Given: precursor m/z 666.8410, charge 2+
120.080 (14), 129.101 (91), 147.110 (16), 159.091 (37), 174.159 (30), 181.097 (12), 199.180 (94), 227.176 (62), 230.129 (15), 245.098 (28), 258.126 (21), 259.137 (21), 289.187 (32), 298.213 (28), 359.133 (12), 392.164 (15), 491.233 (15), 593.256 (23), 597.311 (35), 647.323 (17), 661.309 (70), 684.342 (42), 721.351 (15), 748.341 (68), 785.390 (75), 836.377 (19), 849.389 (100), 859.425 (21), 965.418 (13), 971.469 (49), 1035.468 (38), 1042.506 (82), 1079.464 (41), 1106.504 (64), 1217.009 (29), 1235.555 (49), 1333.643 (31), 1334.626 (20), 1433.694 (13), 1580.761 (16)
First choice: LIAWTSPQNM(ox)R, probability 0.99
Modifications: oxidation on M10; Formula: C58H93N17O17S; Calculated monoisotopic mass: 1331.6656 Da; Precursor neutral mass: 1331.667 Da; Residues the ladder does not order: P7-R11
Peak annotations:
120.080 14 unassigned
129.101 91 unassigned
147.110 16 unassigned
159.091 37 imm(W)
174.159 30 unassigned
181.097 12 unassigned
199.180 94 a2
227.176 62 b2
230.129 15 unassigned
245.098 28 unassigned
258.126 21 unassigned
259.137 21 unassigned
289.187 32 unassigned
298.213 28 b3
359.133 12 unassigned
392.164 15 unassigned
491.233 15 unassigned
593.256 23 unassigned
597.311 35 y5-CH4SO
647.323 17 unassigned
661.309 70 y5
684.342 42 y6-CH4SO
721.351 15 unassigned
748.341 68 y6
785.390 75 y7-CH4SO
836.377 19 unassigned
849.389 100 y7
859.425 21 unassigned
965.418 13 unassigned
971.469 49 y8-CH4SO
1035.468 38 y8
1042.506 82 y9-CH4SO
1079.464 41 unassigned
1106.504 64 y9
1217.009 29 unassigned
1235.555 49 unassigned
1333.643 31 unassigned
1334.626 20 unassigned
1433.694 13 unassigned
1580.761 16 unassigned

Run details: Proteins were subjected to digestion with trypsin.